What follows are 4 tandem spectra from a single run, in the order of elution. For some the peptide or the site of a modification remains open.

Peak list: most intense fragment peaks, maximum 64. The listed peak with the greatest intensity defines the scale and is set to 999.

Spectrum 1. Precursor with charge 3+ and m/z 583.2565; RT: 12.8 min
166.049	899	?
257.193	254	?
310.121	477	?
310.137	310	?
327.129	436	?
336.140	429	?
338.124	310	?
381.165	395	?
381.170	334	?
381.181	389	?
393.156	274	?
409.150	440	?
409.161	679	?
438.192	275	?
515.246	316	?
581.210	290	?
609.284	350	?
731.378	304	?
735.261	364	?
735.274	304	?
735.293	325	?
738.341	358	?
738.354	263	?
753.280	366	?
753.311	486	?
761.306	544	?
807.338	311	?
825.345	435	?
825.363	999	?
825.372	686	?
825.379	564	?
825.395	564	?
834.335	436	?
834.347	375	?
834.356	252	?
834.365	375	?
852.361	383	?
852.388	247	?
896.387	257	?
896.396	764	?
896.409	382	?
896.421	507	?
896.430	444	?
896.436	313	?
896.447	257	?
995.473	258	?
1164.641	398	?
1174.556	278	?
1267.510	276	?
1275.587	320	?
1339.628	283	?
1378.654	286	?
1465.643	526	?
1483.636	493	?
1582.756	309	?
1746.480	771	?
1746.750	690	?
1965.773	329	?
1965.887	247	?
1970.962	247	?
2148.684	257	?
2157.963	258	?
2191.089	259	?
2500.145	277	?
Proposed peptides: no peptide assigned

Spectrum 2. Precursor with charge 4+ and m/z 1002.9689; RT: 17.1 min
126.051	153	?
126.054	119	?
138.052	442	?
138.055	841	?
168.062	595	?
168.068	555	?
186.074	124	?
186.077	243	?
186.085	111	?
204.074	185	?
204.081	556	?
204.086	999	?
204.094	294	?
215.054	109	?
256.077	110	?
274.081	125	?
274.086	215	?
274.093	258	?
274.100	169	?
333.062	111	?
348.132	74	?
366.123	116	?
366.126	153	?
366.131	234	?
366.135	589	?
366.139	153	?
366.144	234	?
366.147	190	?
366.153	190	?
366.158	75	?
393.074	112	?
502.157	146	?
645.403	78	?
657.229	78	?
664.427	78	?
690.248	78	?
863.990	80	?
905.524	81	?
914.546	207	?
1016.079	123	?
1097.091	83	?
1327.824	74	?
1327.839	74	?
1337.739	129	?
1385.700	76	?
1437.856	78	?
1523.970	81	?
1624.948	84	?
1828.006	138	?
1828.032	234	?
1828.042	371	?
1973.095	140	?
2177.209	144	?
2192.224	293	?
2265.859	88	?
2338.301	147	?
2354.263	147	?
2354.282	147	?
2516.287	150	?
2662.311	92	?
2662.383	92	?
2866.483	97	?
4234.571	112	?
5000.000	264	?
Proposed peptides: no peptide assigned

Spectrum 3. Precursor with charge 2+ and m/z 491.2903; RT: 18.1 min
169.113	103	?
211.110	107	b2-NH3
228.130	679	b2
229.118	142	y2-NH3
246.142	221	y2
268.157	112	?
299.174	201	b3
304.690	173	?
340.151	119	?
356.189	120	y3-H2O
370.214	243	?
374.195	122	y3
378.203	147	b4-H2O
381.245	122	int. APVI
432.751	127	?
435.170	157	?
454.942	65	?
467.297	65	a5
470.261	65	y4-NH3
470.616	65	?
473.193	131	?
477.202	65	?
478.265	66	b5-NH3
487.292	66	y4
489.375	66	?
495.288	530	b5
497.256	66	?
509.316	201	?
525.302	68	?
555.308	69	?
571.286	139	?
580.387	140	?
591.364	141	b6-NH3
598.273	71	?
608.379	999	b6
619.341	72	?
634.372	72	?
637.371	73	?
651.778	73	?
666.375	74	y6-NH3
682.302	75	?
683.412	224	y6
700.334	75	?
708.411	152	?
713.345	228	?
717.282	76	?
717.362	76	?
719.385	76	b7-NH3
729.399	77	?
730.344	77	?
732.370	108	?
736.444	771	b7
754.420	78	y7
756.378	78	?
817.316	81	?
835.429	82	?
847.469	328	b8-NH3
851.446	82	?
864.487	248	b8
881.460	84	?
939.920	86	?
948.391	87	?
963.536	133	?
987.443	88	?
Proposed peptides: {"VQAPVIQQV": 0.90}

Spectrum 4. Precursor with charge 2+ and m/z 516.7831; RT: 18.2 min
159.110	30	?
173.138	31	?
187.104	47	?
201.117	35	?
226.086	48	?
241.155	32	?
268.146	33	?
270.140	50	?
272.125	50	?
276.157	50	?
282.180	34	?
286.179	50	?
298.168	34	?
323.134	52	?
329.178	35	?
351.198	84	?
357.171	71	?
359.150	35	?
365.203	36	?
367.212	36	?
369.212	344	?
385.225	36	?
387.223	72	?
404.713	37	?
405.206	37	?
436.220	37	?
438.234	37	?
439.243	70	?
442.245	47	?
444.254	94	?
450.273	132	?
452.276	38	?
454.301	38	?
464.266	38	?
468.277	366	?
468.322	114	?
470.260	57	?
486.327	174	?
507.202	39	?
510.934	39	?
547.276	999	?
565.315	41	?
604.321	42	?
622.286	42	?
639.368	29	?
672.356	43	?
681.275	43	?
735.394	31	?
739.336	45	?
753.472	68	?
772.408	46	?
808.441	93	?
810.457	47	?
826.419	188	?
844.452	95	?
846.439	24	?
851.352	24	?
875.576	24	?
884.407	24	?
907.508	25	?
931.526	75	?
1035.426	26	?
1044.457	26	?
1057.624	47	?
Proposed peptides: unknown

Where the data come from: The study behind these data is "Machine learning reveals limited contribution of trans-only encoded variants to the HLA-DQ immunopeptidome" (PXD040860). Organism: Homo sapiens. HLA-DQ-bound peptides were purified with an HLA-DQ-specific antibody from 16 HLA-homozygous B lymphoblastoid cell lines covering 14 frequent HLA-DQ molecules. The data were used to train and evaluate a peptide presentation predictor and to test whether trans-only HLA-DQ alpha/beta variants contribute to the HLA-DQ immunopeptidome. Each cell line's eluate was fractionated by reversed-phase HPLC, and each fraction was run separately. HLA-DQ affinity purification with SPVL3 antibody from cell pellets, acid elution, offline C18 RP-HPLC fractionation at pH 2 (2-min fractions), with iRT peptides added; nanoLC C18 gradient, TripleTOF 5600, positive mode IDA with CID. Experimental condition: run type: fraction series; strain: IHW09093; material: HLA-homozygous B lymphoblastoid cells; medium: RPMI with 15% fetal bovine serum and sodium pyruvate; extract: HLA-DQ-bound peptides (SPVL3 antibody affinity eluate); fraction: RP-HPLC fraction 19. A protease was not used on the sample before the peptides were measured. These spectra were measured on TripleTOF 5600.